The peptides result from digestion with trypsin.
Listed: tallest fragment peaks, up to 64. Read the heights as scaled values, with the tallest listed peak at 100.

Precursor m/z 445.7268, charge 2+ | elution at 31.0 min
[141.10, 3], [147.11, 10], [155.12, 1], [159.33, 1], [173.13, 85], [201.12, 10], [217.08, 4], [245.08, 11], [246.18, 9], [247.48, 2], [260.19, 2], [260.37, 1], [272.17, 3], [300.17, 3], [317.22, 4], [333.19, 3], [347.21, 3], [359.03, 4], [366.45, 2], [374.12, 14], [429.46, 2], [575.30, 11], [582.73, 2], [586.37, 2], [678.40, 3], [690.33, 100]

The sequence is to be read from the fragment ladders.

The 2+ precursor at m/z 445.7268 corresponds to a neutral mass of 889.439 Da.

y ions read from the C-terminal end; the starting point is water plus a proton (19.018):
y1 147.11: +128.09 = K
y2 260.19: +113.08 = L/I
y3 317.22: +57.03 = G
y5 575.30: +258.08 = possibly E + E
y6 690.33: +115.03 = D
From the end of the y ladder to the whole peptide (MH+): 200.12 = a gap that could be L/I + S, or T + V

Result: <gap 200.12>D<gap 258.08>GLK, incomplete where a mass is shown. I and L are not distinguished.

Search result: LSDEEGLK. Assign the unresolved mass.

The gap of 200.12 is LS, calculated 200.116.
The gap of 258.08 is EE, calculated 258.085.
The whole peptide comes to 889.439 Da, against 889.439 measured.

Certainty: 0.98
Annotation:
* 690.33 = y6
* 173.13 = a2
* 374.12 = int DEE
* 575.30 = y5
* 245.08 = int DE
* 201.12 = b2
* 147.11 = y1
* 317.22 = y3
* 217.08 = int DE-CO
* 260.19 = y2